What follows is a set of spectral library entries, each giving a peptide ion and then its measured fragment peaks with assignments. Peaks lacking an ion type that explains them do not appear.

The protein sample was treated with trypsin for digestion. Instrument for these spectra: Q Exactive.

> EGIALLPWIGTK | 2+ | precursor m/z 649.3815
129.103=26.2 = y1-H2O,130.087=8.6 = y1-NH3,147.112=6.6 = y1,157.134=16.7 = internal IA-CO
159.076=6.6 = a2,159.091=10.5 = imm(W),169.061=15.6 = b2-H2O,185.128=17.7 = internal IA
187.071=37.0 = b2,211.145=4.9 = internal LP,242.151=4.8 = internal GIA,256.145=24.9 = internal PW-CO
282.145=23.5 = b3-H2O,284.139=54.1 = internal PW,300.156=27.9 = b3,305.183=28.8 = y3
343.199=4.4 = a4,353.181=28.5 = b4-H2O,371.191=5.0 = b4,397.224=24.5 = internal LPW
418.267=34.6 = y4,604.351=6.1 = y5,701.398=100.0 = y6,814.480=12.8 = y7
927.569=8.6 = y8
Confidence: near certain, 99%